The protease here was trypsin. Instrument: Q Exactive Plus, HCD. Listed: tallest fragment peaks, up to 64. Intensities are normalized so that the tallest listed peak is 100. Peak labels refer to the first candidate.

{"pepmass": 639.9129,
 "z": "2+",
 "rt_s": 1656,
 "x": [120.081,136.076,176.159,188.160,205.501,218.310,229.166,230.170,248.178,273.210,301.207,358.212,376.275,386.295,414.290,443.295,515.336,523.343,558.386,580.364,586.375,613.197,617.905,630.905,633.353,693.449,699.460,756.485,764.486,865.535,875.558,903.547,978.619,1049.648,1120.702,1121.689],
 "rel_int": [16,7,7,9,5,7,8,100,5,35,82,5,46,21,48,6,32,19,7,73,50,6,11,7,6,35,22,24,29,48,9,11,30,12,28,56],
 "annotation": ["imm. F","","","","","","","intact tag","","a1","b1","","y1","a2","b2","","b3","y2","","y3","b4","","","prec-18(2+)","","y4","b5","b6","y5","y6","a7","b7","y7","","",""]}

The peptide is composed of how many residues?
A total of 8 residues.

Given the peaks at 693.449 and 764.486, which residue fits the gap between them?
That is a gap of 71.037, so it matches alanine (A) (residue mass 71.037).

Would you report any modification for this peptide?
Yes. Reportable: a TMT 6/10/11-plex tag on the N-terminus and a TMT 6/10/11-plex tag on K8.

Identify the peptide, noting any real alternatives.
(+229.16)-AITALGFK(+229.16)
Confidence: very strong

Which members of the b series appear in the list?
b1, b2, b3, b4, b5, b6 and b7.

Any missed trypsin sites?
None were missed.